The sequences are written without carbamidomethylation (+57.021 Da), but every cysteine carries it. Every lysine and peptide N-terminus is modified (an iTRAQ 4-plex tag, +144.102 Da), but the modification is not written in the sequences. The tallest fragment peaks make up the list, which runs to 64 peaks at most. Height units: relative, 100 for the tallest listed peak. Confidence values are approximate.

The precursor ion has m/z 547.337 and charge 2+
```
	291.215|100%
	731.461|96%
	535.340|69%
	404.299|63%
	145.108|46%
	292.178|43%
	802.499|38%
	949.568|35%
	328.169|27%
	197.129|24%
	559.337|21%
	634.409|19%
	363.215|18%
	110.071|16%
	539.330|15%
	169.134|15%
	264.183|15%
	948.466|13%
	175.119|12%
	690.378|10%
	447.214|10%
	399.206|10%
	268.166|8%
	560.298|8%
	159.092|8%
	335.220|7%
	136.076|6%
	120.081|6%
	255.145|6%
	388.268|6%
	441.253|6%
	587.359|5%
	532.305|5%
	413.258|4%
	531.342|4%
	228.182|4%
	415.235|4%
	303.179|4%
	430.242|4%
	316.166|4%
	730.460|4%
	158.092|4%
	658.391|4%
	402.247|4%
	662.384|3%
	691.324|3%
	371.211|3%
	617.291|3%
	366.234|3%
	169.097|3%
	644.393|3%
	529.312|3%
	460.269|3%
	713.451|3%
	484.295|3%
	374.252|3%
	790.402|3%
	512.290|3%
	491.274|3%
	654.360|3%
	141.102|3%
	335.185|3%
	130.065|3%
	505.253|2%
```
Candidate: FAPVMIK
Probability correct: 0.99
Mods: only the fixed ones
Formula: C47[13C]6H88N10[15N]2O10S
Theoretical neutral mass: 1092.6609 Da
Explained intensity: 74%
Cleavages seen: 6 of 6
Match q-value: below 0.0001
Protein: Thioredoxin domain-containing protein 3 (Nme8, Q715T0)
Taxon: Mus musculus
Measured neutral mass: 1092.659 Da
Interpreted peaks: 120.081 imm F, 141.102 internal AP-CO, 145.108 whole tag, 169.097 internal AP, 169.134 internal PV-CO, 197.129 internal PV, 264.183 a1, 268.166 internal APV, 291.215 y1, 292.178 b1, 328.169 internal PVM, 335.220 a2, 363.215 b2, 366.234 y5(2+), 399.206 internal APVM, 404.299 y2, 441.253 internal PVMI, 460.269 b3, 531.342 a4, 535.340 y3, 559.337 b4, 634.409 y4, 662.384 a5, 690.378 b5, 731.461 y5, 802.499 y6

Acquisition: This sample is of Mus musculus origin. Conditions of this sample: material: sperm; itraq mix: Cmtm4 knockout and wild type. The enzyme used for digestion was trypsin. Measurements were performed with Q Exactive as the instrument.